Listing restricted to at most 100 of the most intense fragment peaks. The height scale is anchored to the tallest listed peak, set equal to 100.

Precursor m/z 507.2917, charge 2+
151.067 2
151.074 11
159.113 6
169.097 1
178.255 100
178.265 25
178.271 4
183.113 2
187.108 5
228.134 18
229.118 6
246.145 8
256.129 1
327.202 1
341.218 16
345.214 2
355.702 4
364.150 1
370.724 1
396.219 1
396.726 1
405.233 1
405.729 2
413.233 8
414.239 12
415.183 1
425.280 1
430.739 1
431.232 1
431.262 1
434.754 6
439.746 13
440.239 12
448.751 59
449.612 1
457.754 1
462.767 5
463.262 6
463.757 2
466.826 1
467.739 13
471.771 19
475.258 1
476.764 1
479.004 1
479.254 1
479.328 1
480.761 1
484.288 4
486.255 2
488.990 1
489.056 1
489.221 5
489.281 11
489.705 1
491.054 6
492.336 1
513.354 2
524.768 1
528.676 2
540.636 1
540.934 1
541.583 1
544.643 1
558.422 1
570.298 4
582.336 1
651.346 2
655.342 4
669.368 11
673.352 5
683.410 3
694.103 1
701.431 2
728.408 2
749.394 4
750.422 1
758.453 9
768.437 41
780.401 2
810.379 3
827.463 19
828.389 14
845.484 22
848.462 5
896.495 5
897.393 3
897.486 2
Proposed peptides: {"APSGTRVVQV": "confident"}
Formula: C43H76N14O14
Monoisotopic mass: 1012.5665 Da
Share of listed intensity explained: 43%
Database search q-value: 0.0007
Protein match: Protocadherin gamma-C3 (PCDHGC3, Q9UN70)
Position in protein: 257-266
Measured neutral mass: 1012.569 Da
Order not shown by the fragments: T5-R6
Fragment annotation:
169.097,b2
228.134,a3
229.118,y2-NH3
246.145,y2
256.129,b3
327.202,y3-H2O
345.214,y3
370.724,y7-H2O²⁺
414.239,y8-H2O²⁺
439.746,b9-H2O²⁺
440.239,b9-NH3²⁺
448.751,b9²⁺
462.767,y9-H2O²⁺
463.262,y9-NH3²⁺
471.771,y9²⁺
570.298,b6
669.368,b7
701.431,y6
750.422,b8-H2O
758.453,y7
768.437,b8
845.484,y8
896.495,b9

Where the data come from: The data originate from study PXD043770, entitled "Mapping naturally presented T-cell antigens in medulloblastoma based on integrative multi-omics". Species of origin: Homo sapiens. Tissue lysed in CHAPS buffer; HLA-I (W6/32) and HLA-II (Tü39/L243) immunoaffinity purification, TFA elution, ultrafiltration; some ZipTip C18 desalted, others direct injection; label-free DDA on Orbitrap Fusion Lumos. Conditions of this sample: material: brain tumor tissue; clinical group: medulloblastoma; extract: HLA class I immunoprecipitation (W6/32). Protease digestion: not performed. Fragmentation by CID; spectra measured on Orbitrap Fusion Lumos.